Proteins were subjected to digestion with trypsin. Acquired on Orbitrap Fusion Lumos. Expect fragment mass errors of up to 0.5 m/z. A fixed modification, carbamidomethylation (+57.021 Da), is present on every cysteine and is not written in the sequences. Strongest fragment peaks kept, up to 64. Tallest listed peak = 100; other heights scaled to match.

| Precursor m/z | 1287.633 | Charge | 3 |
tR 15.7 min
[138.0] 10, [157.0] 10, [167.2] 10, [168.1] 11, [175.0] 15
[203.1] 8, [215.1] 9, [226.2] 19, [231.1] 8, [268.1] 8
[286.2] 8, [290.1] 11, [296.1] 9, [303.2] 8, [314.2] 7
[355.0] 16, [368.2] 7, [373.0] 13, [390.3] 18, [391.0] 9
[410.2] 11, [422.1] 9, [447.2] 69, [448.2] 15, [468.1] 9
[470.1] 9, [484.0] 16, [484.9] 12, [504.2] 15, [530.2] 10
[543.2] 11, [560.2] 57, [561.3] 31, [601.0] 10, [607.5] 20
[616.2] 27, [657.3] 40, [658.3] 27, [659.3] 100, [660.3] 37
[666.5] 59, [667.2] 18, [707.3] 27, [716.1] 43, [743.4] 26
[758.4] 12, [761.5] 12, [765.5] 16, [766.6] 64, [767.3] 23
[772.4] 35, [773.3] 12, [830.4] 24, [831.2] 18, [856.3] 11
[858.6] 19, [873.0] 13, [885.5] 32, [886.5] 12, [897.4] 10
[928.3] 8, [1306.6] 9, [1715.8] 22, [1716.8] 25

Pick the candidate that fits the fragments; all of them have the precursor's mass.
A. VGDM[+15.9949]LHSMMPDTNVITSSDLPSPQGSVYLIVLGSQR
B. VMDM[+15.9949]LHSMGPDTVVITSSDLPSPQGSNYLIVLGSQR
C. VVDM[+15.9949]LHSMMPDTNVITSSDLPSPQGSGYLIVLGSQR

It's B: VMDM[+15.9949]LHSMGPDTVVITSSDLPSPQGSNYLIVLGSQR. For the b and y ions, the match counts are 11 for A, 19 for B and 12 for C.

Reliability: good
Other contenders: VM[+15.9949]DMLHSMGPDTVVITSSDLPSPQGSNYLIVLGSQR (speculative)
Assigned peaks, assuming the first: y1-H2O at 157.0 | y1 at 175.0 | a2 at 203.1 | b2 at 231.1 | y2-NH3 at 286.2 | y2 at 303.2 | y3-NH3 at 373.0 | y3 at 390.3 | y4 at 447.2 | y4 M+1 at 448.2 | y5-NH3 at 543.2 | y5 at 560.2 | y6 at 659.3 | y6 M+1 at 660.3 | b12++ at 666.5 | b13++ at 716.1 | b6 at 743.4 | b14++ at 765.5 | y14++ at 766.6 | y7 at 772.4 | y7 M+1 at 773.3 | b7 at 830.4 | y16++ at 858.6 | y8 at 885.5 | y8 M+1 at 886.5 | y12 or b25++ at 1306.6 | y16 at 1715.8 | y16 M+1 at 1716.8